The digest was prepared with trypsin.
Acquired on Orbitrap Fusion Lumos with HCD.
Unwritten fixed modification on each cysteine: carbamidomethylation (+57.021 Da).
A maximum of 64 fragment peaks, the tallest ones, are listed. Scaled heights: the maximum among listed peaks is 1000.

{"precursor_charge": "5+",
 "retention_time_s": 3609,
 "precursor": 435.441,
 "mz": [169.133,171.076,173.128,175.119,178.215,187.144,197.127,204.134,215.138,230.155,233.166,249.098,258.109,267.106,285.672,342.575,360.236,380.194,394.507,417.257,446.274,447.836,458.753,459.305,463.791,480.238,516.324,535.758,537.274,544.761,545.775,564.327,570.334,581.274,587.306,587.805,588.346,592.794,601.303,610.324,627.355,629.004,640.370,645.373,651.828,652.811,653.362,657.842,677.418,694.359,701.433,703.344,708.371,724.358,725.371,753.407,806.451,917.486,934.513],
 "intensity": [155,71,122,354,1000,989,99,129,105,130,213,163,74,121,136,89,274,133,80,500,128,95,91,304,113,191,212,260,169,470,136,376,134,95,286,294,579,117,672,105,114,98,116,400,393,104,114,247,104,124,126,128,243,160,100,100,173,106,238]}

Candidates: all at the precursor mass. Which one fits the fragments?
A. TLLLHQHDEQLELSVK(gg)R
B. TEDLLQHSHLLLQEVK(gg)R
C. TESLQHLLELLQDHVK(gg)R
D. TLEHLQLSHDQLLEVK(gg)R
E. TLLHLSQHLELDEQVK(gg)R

Final answer: D, TLEHLQLSHDQLLEVK(gg)R. Counting the matched b and y ions gives 4 for A, 5 for B, 3 for C, 8 for D and 4 for E.

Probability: 99%
Fragment assignments:
175.119  y1
417.257  y2
516.324  y3
645.373  y4
215.138  b2
587.805  b10(2+)
651.828  b11(2+)
708.371  b12(2+)
627.355  y4-H2O
197.127  b2-H2O
187.144  a2
380.194  LEH internal